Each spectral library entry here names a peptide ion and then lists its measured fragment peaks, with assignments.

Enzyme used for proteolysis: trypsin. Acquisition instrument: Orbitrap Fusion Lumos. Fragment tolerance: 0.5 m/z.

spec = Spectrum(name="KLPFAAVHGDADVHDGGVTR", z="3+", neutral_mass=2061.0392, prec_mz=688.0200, productMz=[197.23,217.30,242.27,245.26,316.23,359.23,371.34,387.30,420.90,458.35,486.35,489.38,496.28,514.01,526.54,540.45,571.43,573.45,575.42,587.27,595.24,599.77,600.59,601.85,604.42,607.96,611.93,614.25,623.46,626.26,630.50,635.01,640.51,645.68,647.57,648.59,652.48,657.54,659.49,661.44,666.66,668.50,671.26,678.64,681.63,699.49,701.41,718.13,723.12,727.28,729.45,732.35,736.55,741.40,746.41,753.60,764.58,773.45,777.63,780.59,789.11,795.39,801.48,804.44,814.66,823.42,840.50,850.54,853.67,862.65,866.49,872.58,875.53,883.65,888.50,890.28,893.56,902.38,911.18,915.16,930.61,945.56,955.51,958.77,967.73,981.45,992.65,1026.52,1033.59,1036.57,1068.62,1080.53,1105.59,1141.57,1198.60,1222.67,1321.77,1332.74,1335.63,1434.73], y=[23,28,37,28,45,25,106,85,132,36,59,124,23,49,59,23,24,35,42,27,58,88,26,35,130,663,35,23,82,28,32,64,33,83,42,27,38,35,64,48,89,357,50,58,56,29,44,120,29,40,98,25,27,109,25,134,43,25,29,25,206,45,26,27,23,26,86,29,28,154,36,33,28,26,27,29,85,75,1000,54,33,24,139,24,77,150,52,76,23,26,48,77,33,46,233,54,38,62,217,50], assignment=["","","b2","","","","y7++","","y8++","","b4","y5","","","","","y11++","","","","","y12++","","","y6","y18+++","b12++","","","","","","","y19+++","","","","","","b13++","","y13++","","","","","","y14++","","","","","","y7","","y15++","","","","","y16++","","","","","y8-NH3","y8","","","y17++","","","","","","","a9","","y18++","","","","y9","","","","","y10","","b10","","","","y11","y12","b12","b13","","y13","y14"])
Conf.: very strong, 99%

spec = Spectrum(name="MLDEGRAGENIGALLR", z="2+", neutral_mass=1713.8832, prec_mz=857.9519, productMz=[175.16,217.26,245.14,271.30,288.37,360.32,384.51,441.25,471.39,512.28,529.44,537.38,579.69,585.36,593.90,600.43,614.11,622.40,636.45,642.58,649.42,657.78,669.63,678.69,685.52,702.36,703.54,714.55,727.63,736.15,739.46,740.70,756.51,773.49,775.43,783.88,792.65,799.51,809.35,827.43,829.38,831.62,837.20,840.68,849.47,867.55,885.52,918.54,923.65,927.49,931.55,938.54,942.52,955.47,959.47,969.53,972.73,976.56,995.60,999.61,1001.62,1013.63,1023.62,1032.37,1036.70,1045.53,1052.60,1056.60,1062.55,1068.69,1070.58,1073.50,1081.67,1090.85,1130.71,1152.74,1158.61,1166.66,1169.66,1181.72,1183.62,1186.60,1191.65,1199.68,1209.71,1215.75,1243.60,1286.65,1296.68,1314.64,1320.66,1338.78,1399.80,1410.78,1427.75,1436.69,1453.76,1512.82,1540.80,1558.83], y=[99,46,31,33,20,30,26,18,20,32,66,25,20,25,25,22,316,35,19,46,26,46,78,1000,27,66,18,43,59,64,25,26,122,35,21,24,29,23,21,33,28,41,78,87,265,23,40,20,26,24,26,21,166,31,79,31,19,36,29,26,29,266,24,23,25,29,21,32,21,20,41,78,24,19,24,38,57,20,20,40,23,53,24,31,124,24,61,59,28,156,21,54,79,40,142,19,103,154,193,63], assignment=["y1","a2","b2","y2-NH3","","b3","","","","","y5","","","","","","y12++","","","y6","","","","y13++","","b6","b6 13C","","","","y7-NH3","","y7","b7","","","","","","","","","","","","y8-H2O","y8","","","","","","y9","","b9","","","","y10-H2O","","","y10","","","","a10","","","","","","b10","","","","y11-NH3","a11","","","","","b11","","","y12-NH3","","b12","a13","b13-H2O","b13","","y13-NH3","","b14-NH3","b14","","y14-NH3","a15","b15",""])
Conf.: very strong, 99%

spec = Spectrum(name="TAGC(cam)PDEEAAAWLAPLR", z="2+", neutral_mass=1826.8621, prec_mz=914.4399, productMz=[247.20,342.25,362.26,385.30,390.22,456.33,471.28,501.39,542.26,550.13,569.45,613.39,684.41,713.50,719.90,749.25,755.55,770.57,790.57,799.90,809.38,816.64,826.54,830.20,843.65,845.68,853.68,857.54,870.35,872.50,880.41,887.73,894.42,897.55,901.66,908.31,921.79,930.66,938.63,944.55,948.60,951.52,956.62,968.65,979.61,982.61,987.36,992.75,1001.61,1012.65,1023.75,1026.66,1036.61,1040.62,1051.60,1054.68,1058.72,1066.92,1069.63,1077.75,1092.02,1092.75,1097.67,1100.65,1103.68,1107.62,1117.78,1121.73,1126.77,1131.90,1141.61,1155.70,1164.71,1170.74,1177.75,1179.52,1182.69,1195.88,1206.11,1208.76,1212.63,1226.70,1231.81,1244.66,1246.74,1249.81,1261.81,1268.72,1276.71,1295.85,1325.74,1341.77,1420.81,1424.81,1438.81,1482.84,1495.86,1539.84,1618.92,1655.83], y=[50,31,42,76,38,102,39,33,36,31,79,42,39,31,69,30,132,39,31,43,53,38,149,39,48,38,35,36,31,35,33,44,32,154,50,49,42,47,30,31,33,35,30,215,32,58,55,33,32,38,41,72,33,75,68,51,33,41,47,38,38,47,222,40,33,62,31,34,39,38,30,75,33,35,39,31,51,65,45,43,55,154,49,30,38,35,32,63,33,38,51,112,30,63,1000,31,61,33,41,59], assignment=["","","a4","y3","b4","y4","","","","","y5","","","","","","y6","","","","","","y7","","","","","","","","","","","y8","","","","","","","","","","y9","","","","","","","","","","","","","","","","","","","y10","","","","","","","","","","","","","","","","","y11-H2O","","y11","","","","","","","","","","y12","y13-H2O","","y13","","","","","y15"])
Conf.: very strong, 99%

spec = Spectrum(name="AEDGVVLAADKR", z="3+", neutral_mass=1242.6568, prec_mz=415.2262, productMz=[155.22,173.24,175.24,185.26,199.23,201.23,213.24,226.23,227.23,242.27,244.23,245.23,256.31,271.60,272.24,280.91,284.26,286.27,302.29,303.32,312.27,316.22,328.91,335.91,337.35,340.39,343.25,345.09,355.21,357.19,358.30,361.36,369.33,371.28,373.26,375.31,383.23,385.26,387.03,393.38,397.30,398.26,401.23,405.53,406.62,409.14,418.34,427.29,436.37,440.33,442.37,444.28,445.30,454.30,456.27,459.31,464.96,470.28,472.28,474.29,476.26,482.34,484.34,488.38,489.36,499.50,505.35,513.41,522.55,527.42,533.55,542.37,543.35,545.29,555.39,558.36,560.34,566.41,569.32,571.35,573.37,575.38,577.55,582.28,589.38,599.46,603.36,604.33,656.38,673.44,674.32,684.33,688.42,698.42,717.38,731.39,759.44,772.48,785.38,928.57], y=[70,300,99,55,44,159,33,44,59,33,87,35,47,29,259,60,31,29,51,416,29,30,35,30,168,29,48,87,109,28,46,27,41,159,53,83,100,38,248,42,38,27,52,58,39,31,64,31,44,29,30,58,31,44,45,35,117,44,67,55,28,48,33,147,212,52,42,48,172,34,31,67,35,42,34,34,731,34,43,39,40,36,52,43,335,28,122,42,65,1000,97,28,187,29,43,67,36,748,54,31], assignment=["","a2","y1","","","b2","","","","","","","","","","","","","","y2","","b3","","","y6++","","","","b4-H2O","","","","","","b4","","","","y7++","","","","","","","","y3","","","","","","","b5-H2O","","","y9++","","","","","","","","y4","","","","y10++","","","y5-H2O","","","","","y5","","","b6","","","","","","","","","","y6","y6 13C","b7","","","","","","y7","","y9"])
Conf.: very strong, 99%

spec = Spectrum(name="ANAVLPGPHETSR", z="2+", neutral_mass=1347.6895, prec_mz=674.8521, productMz=[186.14,257.17,266.23,285.19,299.22,311.28,328.23,338.27,339.21,355.50,356.24,363.41,370.24,392.37,398.30,400.33,424.30,440.94,452.37,469.34,497.47,546.99,582.49,610.44,629.29,634.50,639.69,656.52,665.67,666.42,726.44,768.51,783.43,820.47,862.50,863.47,880.49,950.45,975.57,993.59,1010.54,1011.58,1081.60,1082.56,1092.63,1163.63], y=[31,129,15,15,11,25,44,11,20,12,103,19,35,14,13,10,23,219,17,24,85,11,19,34,11,13,20,16,28,12,32,12,60,12,12,33,1000,22,15,260,38,15,19,57,57,34], assignment=["b2","b3","","","","","a4","","","","b4","","","","","","","y8++","","b5","y9++","","","","","","","","","","y6","","y7","","","y8-NH3","y8","","","y9","","","","","y10","y11"])
Conf.: very strong, 99%

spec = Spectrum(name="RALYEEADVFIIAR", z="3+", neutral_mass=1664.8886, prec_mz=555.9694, productMz=[175.29,187.20,233.22,246.23,298.29,303.19,310.41,312.26,314.20,331.27,341.29,359.38,381.50,399.20,417.40,425.34,427.29,432.37,440.33,442.23,445.27,454.36,472.46,475.36,482.33,483.38,498.32,504.41,510.34,516.26,524.39,527.37,528.39,534.73,537.44,538.40,541.31,546.61,550.38,552.72,573.29,587.29,590.31,595.31,605.50,608.39,619.49,620.37,633.37,637.77,640.14,643.51,656.38,667.53,670.41,676.47,677.44,682.35,683.36,685.42,687.64,693.07,694.62,701.41,703.68,714.49,718.52,722.66,726.77,727.56,734.40,739.44,744.51,762.44,768.52,773.62,777.62,784.18,786.47,790.44,796.45,805.48,814.45,820.27,828.81,833.51,837.67,842.55,852.49,858.56,900.47,904.60,930.45,948.50,960.53,965.57,1029.55,1033.68,1047.57,1194.60], y=[43,51,38,41,31,29,48,29,33,32,65,226,45,46,55,33,72,58,42,53,33,33,344,39,29,44,70,139,54,46,32,31,54,36,87,109,30,47,32,34,29,42,36,85,39,29,832,54,252,59,31,45,30,33,44,59,34,111,52,41,94,33,54,125,30,36,190,55,36,51,41,491,36,376,37,95,52,44,31,45,73,32,128,37,40,399,47,46,192,31,36,102,61,1000,39,66,31,31,325,139], assignment=["","","","y2","","","","","","","","y3","","","","","","","","","","y4-H2O","y4","","","","","b4","","","","","","","","","","","","","","","","","","","y5","y5 13C","b5","","","","","","","","","","","","","","","y6-NH3","","","y6","","","","","","","b6","","","","","","","","","","","","y7 or b7","","","","","","y8","","b8","","","","y9","b9","b10"])
Conf.: very strong, 99%